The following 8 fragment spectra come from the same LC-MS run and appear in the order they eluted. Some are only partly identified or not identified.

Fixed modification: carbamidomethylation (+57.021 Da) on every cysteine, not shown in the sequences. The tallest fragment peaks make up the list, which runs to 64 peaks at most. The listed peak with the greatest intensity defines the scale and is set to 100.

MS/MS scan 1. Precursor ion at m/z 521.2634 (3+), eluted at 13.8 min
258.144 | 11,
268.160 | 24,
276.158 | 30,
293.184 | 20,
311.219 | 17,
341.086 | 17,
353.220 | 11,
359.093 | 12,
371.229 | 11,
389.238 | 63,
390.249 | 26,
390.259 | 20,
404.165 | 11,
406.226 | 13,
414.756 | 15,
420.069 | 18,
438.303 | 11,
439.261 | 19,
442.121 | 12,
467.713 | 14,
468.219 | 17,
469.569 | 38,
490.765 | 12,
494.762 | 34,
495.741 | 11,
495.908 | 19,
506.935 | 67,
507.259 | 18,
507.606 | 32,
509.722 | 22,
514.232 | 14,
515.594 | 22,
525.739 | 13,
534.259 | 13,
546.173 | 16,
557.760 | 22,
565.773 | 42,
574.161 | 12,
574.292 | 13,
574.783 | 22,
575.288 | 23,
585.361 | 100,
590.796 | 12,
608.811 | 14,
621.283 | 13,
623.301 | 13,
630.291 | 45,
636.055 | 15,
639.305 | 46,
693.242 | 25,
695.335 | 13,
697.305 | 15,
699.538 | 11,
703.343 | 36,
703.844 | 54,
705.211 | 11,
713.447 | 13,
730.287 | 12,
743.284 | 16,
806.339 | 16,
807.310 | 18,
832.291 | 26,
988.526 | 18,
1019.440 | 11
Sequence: none found
Observed mass: 1560.768 Da

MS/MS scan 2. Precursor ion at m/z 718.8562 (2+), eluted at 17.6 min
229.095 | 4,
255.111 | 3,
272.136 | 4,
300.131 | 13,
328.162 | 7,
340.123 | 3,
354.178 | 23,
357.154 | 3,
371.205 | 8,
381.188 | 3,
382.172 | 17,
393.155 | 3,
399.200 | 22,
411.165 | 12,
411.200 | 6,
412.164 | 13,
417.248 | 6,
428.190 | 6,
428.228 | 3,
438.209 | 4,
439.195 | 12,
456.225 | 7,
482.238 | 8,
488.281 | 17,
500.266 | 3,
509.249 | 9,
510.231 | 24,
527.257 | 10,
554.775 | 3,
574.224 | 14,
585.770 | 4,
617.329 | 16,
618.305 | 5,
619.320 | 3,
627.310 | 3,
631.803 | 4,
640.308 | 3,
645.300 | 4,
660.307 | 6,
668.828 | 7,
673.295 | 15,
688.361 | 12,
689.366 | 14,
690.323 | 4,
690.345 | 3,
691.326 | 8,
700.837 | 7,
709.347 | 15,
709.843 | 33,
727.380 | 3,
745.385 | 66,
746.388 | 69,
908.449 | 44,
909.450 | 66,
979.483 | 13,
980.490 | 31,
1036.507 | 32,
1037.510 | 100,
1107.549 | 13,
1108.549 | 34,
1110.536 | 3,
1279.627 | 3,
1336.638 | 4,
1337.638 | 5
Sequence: not identified
Observed mass: 1435.698 Da
Some peaks fit a peptide that may have been co-isolated: VGGNAGAYGAEALER (2+, m/z 717.85): b4 328.16, b5 399.20, y3 417.25, y4 488.28, b7 527.26, y5 617.33, y6 688.36, b8 690.32, y7 745.39, y8 908.45, y9 979.48, y10 1036.51, y11 1107.55

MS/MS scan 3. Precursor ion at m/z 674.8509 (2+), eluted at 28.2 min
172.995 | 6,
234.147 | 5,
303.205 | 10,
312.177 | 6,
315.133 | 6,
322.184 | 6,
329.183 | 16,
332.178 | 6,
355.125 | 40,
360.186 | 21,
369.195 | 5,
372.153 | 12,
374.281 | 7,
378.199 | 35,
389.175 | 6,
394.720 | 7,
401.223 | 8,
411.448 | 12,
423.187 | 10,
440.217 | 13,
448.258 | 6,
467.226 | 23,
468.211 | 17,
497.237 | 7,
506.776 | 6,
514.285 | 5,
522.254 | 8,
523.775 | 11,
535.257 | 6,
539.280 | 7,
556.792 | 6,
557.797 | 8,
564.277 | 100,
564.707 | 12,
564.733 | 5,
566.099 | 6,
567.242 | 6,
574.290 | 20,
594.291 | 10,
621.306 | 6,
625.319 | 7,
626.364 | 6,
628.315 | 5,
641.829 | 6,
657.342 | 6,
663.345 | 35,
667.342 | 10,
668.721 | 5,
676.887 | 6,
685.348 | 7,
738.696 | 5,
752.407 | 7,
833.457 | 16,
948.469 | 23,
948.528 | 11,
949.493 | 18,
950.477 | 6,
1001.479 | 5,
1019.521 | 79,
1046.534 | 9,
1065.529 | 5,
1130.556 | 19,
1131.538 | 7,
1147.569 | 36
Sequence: no reliable match
Observed mass: 1347.687 Da
Some peaks fit a peptide that may have been co-isolated: SIQADGLVWGSSK (2+, m/z 674.35): y2 234.15, b3 329.18, y4 378.20, y5 564.28, y6 663.35, b7 685.35, y8 833.46, y10 1019.52, y11 1147.57

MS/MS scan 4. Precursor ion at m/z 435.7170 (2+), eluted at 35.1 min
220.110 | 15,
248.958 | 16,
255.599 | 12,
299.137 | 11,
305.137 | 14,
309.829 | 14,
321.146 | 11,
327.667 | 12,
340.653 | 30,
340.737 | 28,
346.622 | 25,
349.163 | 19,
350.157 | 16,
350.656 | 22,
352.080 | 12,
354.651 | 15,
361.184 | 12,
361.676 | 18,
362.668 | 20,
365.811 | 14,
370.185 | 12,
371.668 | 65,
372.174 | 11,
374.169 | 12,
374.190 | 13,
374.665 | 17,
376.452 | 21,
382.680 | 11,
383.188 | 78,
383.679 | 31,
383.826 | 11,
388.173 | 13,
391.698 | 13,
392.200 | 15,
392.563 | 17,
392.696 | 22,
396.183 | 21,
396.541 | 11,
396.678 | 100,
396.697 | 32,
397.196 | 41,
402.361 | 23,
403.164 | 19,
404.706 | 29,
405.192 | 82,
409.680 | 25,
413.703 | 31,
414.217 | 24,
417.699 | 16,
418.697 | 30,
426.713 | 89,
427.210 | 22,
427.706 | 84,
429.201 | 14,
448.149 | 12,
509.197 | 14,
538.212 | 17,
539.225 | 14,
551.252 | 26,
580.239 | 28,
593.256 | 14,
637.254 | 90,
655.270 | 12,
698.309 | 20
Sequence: not identified
Observed mass: 869.419 Da

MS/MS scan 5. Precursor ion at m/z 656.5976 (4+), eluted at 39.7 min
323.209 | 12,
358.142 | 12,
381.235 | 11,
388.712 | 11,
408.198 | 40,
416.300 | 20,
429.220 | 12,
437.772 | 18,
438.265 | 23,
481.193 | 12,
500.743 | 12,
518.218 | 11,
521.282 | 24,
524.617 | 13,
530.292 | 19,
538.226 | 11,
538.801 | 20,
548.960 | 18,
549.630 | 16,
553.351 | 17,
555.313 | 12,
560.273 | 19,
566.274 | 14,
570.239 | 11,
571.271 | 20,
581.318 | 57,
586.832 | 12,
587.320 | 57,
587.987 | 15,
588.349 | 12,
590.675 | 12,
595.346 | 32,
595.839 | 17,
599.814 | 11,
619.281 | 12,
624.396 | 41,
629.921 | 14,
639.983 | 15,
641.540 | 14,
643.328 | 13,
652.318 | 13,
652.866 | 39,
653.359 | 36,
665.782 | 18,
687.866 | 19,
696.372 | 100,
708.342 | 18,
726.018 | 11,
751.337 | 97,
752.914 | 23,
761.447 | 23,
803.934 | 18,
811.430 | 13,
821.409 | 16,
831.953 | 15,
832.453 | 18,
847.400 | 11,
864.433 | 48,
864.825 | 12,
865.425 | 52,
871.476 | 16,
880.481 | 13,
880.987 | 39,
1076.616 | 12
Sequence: none found
Observed mass: 2622.361 Da

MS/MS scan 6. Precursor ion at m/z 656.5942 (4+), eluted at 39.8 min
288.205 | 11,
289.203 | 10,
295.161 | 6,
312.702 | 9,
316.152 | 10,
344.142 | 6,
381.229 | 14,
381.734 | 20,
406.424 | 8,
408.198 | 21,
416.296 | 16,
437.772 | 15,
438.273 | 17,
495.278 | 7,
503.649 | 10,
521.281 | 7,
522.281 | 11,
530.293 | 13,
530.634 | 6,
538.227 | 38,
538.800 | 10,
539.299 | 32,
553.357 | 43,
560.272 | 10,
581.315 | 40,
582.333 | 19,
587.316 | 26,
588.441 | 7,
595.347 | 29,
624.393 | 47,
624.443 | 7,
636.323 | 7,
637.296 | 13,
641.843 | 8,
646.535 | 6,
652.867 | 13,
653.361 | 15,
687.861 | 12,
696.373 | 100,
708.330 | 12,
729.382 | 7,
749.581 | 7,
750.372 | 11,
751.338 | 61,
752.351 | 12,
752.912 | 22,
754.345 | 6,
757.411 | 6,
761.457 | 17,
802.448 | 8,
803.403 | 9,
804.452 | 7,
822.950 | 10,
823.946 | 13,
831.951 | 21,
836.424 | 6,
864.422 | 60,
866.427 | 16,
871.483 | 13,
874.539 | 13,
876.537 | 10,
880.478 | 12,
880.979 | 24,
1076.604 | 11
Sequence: unassigned
Observed mass: 2622.348 Da

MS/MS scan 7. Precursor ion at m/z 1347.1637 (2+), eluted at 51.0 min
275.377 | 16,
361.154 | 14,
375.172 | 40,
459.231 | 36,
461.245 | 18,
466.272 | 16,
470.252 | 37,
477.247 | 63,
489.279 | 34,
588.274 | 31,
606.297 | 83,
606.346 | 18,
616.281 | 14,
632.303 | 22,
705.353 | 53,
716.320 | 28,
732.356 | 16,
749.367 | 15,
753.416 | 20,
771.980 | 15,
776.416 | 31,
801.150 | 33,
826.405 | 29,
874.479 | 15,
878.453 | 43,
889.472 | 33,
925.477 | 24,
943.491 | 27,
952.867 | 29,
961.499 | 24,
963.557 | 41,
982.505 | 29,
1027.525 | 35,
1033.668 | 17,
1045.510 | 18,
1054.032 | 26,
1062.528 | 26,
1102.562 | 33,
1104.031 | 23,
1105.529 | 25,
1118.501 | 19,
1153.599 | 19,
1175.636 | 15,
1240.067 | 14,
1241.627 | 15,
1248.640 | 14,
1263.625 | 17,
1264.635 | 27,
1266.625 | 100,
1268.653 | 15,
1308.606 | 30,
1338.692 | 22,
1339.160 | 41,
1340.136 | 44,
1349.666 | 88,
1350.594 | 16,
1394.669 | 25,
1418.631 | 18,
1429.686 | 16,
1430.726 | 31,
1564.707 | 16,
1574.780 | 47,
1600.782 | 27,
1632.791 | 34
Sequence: no peptide assigned
Observed mass: 2692.313 Da

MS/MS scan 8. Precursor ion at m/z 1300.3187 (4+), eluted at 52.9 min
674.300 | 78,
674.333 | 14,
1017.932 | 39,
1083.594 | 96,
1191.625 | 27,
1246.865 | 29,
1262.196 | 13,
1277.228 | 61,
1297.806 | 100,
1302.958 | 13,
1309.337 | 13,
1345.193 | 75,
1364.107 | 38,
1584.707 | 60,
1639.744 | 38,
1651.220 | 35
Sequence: unknown
Observed mass: 5197.246 Da

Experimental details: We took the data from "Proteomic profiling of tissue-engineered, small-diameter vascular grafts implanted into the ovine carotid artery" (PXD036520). Sample origin: Ovis aries. The digesting enzyme was trypsin. The mass spectrometer was timsTOF Pro.